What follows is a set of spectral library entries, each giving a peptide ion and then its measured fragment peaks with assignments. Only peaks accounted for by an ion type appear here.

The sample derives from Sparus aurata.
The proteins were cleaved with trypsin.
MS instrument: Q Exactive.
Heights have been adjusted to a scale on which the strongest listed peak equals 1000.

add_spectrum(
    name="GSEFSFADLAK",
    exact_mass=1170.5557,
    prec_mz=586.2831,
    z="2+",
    mass=[84.045, 84.081, 86.097, 88.039, 102.055, 117.065, 120.080, 127.050, 129.102, 130.086, 145.060, 147.112, 157.133, 185.127, 199.070, 201.122, 207.111, 217.081, 218.149, 235.107, 256.091, 274.102, 300.154, 331.232, 421.168, 446.259, 517.295, 664.364, 751.394, 898.461],
    i=[222, 282, 1000, 43, 310, 52, 466, 115, 340, 162, 97, 252, 75, 43, 43, 73, 54, 36, 60, 43, 170, 55, 50, 59, 45, 54, 78, 79, 161, 95],
    ion=["immonium E-18", "immonium K-17", "immonium L/I", "immonium D", "immonium E", "a2", "immonium F", "b2-18", "y1-18", "y1-17", "b2", "y1", "internal-LA-28", "internal-LA", "internal-SE-18", "y2-17", "internal-FS-28", "internal-SE", "y2", "internal-FS", "b3-18", "b3", "internal-ADL", "y3", "b4", "y4", "y5", "y6", "y7", "y8"]
)
Reliability: confident, 99%

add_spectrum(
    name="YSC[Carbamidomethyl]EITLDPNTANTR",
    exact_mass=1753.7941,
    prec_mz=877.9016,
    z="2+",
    mass=[133.042, 136.075, 158.091, 175.118, 197.127, 215.138, 248.068, 251.101, 262.084, 290.079, 377.110, 390.207, 393.120, 403.161, 411.130, 461.242, 522.160, 540.172, 756.359, 773.385, 888.412, 1001.493, 1102.542, 1215.627, 1344.673, 1345.675],
    i=[116, 196, 25, 170, 26, 41, 50, 32, 31, 152, 110, 41, 83, 69, 39, 27, 24, 149, 30, 1000, 275, 152, 402, 105, 33, 35],
    ion=["immonium C(cam)", "immonium Y", "y1-17", "y1", "internal-IT-18", "internal-IT", "internal-SC[Carbamidomethyl]", "b2", "internal-C[Carbamidomethyl]E-28", "internal-C[Carbamidomethyl]E", "internal-SC[Carbamidomethyl]E", "y3", "b3-18", "internal-C[Carbamidomethyl]EI", "b3", "y4", "b4-18", "b4", "y7-17", "y7", "y8", "y9", "y10", "y11", "y12", "y12 isotope"]
)
Reliability: confident, 99%